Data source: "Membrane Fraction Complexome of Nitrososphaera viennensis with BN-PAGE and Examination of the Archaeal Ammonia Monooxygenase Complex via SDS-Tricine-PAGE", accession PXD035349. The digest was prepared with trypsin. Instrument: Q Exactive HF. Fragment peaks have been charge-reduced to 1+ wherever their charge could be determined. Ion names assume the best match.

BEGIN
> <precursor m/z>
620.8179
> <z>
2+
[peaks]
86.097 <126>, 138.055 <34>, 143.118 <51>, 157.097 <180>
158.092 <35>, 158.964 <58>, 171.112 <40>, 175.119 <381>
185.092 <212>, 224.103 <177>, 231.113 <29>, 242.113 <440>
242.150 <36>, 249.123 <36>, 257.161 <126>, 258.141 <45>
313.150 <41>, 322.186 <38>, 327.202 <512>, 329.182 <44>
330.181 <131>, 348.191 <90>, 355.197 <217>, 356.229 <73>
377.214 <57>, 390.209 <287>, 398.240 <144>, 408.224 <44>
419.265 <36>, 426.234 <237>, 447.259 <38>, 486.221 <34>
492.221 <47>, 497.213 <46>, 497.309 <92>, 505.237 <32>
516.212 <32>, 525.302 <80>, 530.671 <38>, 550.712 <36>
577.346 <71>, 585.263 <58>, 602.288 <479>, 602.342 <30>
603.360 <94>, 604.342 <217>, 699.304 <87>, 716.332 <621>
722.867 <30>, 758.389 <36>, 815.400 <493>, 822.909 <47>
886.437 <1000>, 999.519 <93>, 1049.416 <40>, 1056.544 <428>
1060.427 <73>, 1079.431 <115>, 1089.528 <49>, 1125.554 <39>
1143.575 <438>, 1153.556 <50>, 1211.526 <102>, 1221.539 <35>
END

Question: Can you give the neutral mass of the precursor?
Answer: 1239.621 Da; that is (m/z − 1.00728) times 2.

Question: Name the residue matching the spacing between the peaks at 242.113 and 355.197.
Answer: The gap equals 113.084 and corresponds to leucine or isoleucine (L/I), which has a residue mass of 113.084.

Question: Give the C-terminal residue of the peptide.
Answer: Residue: arginine (R).

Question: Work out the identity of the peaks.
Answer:
175.119 y1 +R
390.209 y3 +TN
505.237 y4 +D
602.288 y5 +P
716.332 y6 +N
815.400 y7 +V
886.437 y8 +A
999.519 y9 +I
1056.544 y10 +G
1143.575 y11 +S
185.092 b2 +PS
242.113 b3 +G
355.197 b4 +I
426.234 b5 +A
525.302 b6 +V
158.092 y1-17
585.263 y5-17
699.304 y6-17
1125.554 y11-18
224.103 b3-18
408.224 b5-18
157.097 a2
327.202 a4
398.240 a5
497.309 a6
143.118 internal-GI-28
171.112 internal-GI
242.150 internal-GIA
329.182 internal-SGIA
86.097 immonium L/I

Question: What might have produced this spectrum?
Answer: PSGIAVNPDTNR
Confidence in the match: 0.99

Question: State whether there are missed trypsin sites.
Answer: None.